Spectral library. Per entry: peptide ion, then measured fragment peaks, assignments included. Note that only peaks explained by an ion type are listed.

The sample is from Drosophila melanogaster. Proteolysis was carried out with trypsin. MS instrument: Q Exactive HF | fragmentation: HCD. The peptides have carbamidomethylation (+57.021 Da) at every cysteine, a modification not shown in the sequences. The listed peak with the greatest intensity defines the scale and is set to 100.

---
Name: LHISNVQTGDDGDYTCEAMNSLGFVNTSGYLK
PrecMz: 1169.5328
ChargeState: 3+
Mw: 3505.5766
mzs: [246.092, 251.150, 260.196, 262.084, 290.079, 315.167, 361.117, 364.233, 391.127, 423.260, 462.169, 480.284, 547.297, 565.308, 567.317, 664.379, 668.361, 782.405, 792.440, 799.864, 808.862, 809.358, 881.471, 893.474, 953.401, 979.905, 1028.546, 1065.530, 1067.539, 1085.563, 1180.557, 1198.650, 1285.683, 1352.619, 1382.700, 1399.726, 1513.739, 1515.671, 1530.768, 1584.772, 1598.696, 1601.777, 1616.707, 1730.824, 1905.778, 1976.803, 2107.843]
intensities: [2, 19, 10, 3, 11, 3, 18, 14, 4, 9, 4, 18, 4, 4, 21, 31, 14, 50, 25, 2, 3, 4, 31, 10, 3, 8, 27, 5, 4, 100, 10, 29, 34, 15, 15, 36, 3, 20, 20, 4, 9, 13, 12, 4, 4, 9, 4]
ion: ["internal-MN", "b_2+", "y_2+", "internal-TC", "internal-CE", "internal-ISN", "internal-CEA", "b_3+", "internal-TCE", "y_3+", "internal-TCEA", "y_4+", "b_5-H2O+", "b_5+", "y_5+", "b_6+", "y_6+", "y_7+", "b_7+", "b_15-H2O++", "b_15++", "b_15++ isotope", "y_8+", "b_8+", "b_17++", "b_18-H2O++", "y_9+", "b_10+", "y_10-H2O+", "y_10+", "b_11+", "y_11+", "y_12+", "b_13+", "y_13-NH3+", "y_13+", "y_14-NH3+", "b_14+", "y_14+", "y_15-NH3+", "b_15-H2O+", "y_15+", "b_15+", "y_16+", "b_17+", "b_18+", "b_19+"]
Est. probability: 0.99

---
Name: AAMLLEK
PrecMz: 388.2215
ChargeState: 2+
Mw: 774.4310
mzs: [84.045, 84.081, 86.097, 102.055, 104.053, 115.087, 129.102, 130.087, 143.081, 147.113, 175.090, 199.181, 203.085, 215.139, 217.137, 227.175, 243.135, 245.131, 258.145, 274.121, 276.155, 316.169, 358.215, 371.226, 502.324, 633.366]
intensities: [2, 10, 100, 2, 34, 58, 18, 11, 30, 24, 8, 22, 3, 3, 12, 7, 2, 15, 16, 3, 19, 7, 3, 2, 13, 7]
ion: ["imm E-H2O", "imm K-NH3", "imm L/I", "imm E", "imm M", "a_2+", "y_1-H2O+", "y_1-NH3+", "b_2+", "y_1+", "internal-AM-CO", "internal-LL-CO", "internal-AM", "internal-LE-CO", "internal-ML-CO", "internal-LL", "internal-LE", "internal-ML", "y_2-H2O+", "b_3+", "y_2+", "internal-AML", "internal-MLL", "y_3-H2O+", "y_4+", "y_5+"]
Est. probability: 0.95

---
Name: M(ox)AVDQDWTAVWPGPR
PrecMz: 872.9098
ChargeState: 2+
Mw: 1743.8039
mzs: [155.081, 159.092, 175.119, 191.085, 219.080, 254.151, 255.149, 318.148, 409.217, 426.245, 433.179, 612.328, 711.393, 782.439, 883.470, 1069.564, 1184.588, 1312.641, 1427.671]
intensities: [9, 8, 27, 41, 58, 30, 6, 67, 12, 100, 9, 84, 12, 35, 58, 57, 67, 30, 77]
ion: ["b_2-CH4SO+", "imm W", "y_1+", "a_2+", "b_2+", "b_3-CH4SO+", "y_2-NH3+", "b_3+", "y_4-NH3+", "y_4+", "b_4+", "y_5+", "y_6+", "y_7+", "y_8+", "y_9+", "y_10+", "y_11+", "y_12+"]
Est. probability: 0.99

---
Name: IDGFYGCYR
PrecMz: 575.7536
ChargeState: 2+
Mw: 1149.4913
mzs: [86.097, 120.081, 133.043, 136.076, 173.055, 175.119, 201.123, 221.092, 229.118, 286.139, 320.123, 321.156, 338.182, 359.651, 381.121, 405.214, 433.205, 481.186, 498.210, 538.210, 555.234, 701.272, 718.298, 865.365, 922.386, 1019.396, 1037.416]
intensities: [100, 15, 1, 16, 3, 11, 17, 3, 21, 17, 5, 3, 4, 1, 3, 6, 3, 1, 3, 3, 32, 3, 46, 7, 42, 3, 29]
ion: ["imm L/I", "imm F", "imm C(cam)", "imm Y", "internal-DG", "y_1+", "a_2+", "internal-YG", "b_2+", "b_3+", "internal-DGF", "y_2-NH3+", "y_2+", "y_5++", "internal-YGC", "a_4+", "b_4+", "y_3-NH3+", "y_3+", "y_4-NH3+", "y_4+", "y_5-NH3+", "y_5+", "y_6+", "y_7+", "y_8-H2O+", "y_8+"]
Est. probability: 0.99